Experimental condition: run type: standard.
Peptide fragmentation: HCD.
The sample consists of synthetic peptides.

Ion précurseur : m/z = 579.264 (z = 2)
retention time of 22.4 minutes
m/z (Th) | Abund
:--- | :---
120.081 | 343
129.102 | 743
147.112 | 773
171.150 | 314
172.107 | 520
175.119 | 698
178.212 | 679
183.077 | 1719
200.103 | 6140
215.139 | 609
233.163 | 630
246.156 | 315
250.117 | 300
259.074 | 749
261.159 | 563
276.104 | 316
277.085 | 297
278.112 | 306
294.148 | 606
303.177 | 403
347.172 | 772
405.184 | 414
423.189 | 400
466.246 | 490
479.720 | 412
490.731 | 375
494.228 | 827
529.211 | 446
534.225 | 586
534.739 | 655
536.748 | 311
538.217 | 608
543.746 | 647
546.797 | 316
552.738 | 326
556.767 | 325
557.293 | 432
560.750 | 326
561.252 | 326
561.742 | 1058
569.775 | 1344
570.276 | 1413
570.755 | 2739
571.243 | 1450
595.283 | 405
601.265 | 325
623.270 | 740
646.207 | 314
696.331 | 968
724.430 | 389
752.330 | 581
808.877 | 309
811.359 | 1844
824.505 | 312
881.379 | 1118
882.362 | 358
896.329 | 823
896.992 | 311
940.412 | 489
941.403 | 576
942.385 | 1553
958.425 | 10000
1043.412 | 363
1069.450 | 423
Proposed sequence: AQFDTEYQR
Est. probability: 99%
Modified residues: none; Matched intensity: 54%; Bond coverage: 8 of 8; Observed mass: 1156.513 Da; Order not shown by the fragments: none
What each peak is: 120.081 -> Imm-F | 172.107 -> a2 | 175.119 -> y1 | 183.077 -> b2-NH3 | 200.103 -> b2 | 303.177 -> y2 | 347.172 -> b3 | 466.246 -> y3 | 479.720 -> y7^2+ | 534.739 -> y8-H2O^2+ | 543.746 -> y8^2+ | 570.755 -> precursor-NH3^2+ | 595.283 -> y4 | 696.331 -> y5 | 811.359 -> y6 | 940.412 -> y7-H2O | 941.403 -> y7-NH3 | 958.425 -> y7 | 1069.450 -> y8-NH3